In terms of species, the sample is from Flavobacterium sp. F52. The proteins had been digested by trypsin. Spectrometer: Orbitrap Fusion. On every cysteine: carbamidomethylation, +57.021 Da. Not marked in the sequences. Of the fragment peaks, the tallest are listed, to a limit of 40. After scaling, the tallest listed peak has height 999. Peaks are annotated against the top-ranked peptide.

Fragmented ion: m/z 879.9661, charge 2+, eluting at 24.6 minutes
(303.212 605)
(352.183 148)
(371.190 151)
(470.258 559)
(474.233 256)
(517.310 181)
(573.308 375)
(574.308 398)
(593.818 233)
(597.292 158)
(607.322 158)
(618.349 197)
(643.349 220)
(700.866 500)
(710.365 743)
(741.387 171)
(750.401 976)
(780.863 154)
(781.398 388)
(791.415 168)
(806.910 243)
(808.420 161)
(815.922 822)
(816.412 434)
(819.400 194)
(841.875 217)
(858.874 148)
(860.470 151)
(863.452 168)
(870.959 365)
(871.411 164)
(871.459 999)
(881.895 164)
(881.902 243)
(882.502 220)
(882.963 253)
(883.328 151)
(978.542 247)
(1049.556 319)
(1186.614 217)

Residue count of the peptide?
Length: 15 residues.

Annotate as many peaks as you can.
y2 at 303.212, b4 at 474.233, y4 at 517.310, b5 at 573.308, y10++ at 593.818, y5 at 618.349, y11++ at 643.349, y12++ at 700.866, b6 at 710.365, y13-H2O++ at 741.387, y13++ at 750.401, b7 at 781.398, b14++ at 806.910, b8-NH3 at 863.452, precursor-H2O++ at 870.959, precursor-NH3++ at 871.459, y8 at 978.542, y9 at 1049.556, y10 at 1186.614

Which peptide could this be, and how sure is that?
  MKVDVHAVNFTVDRK, very high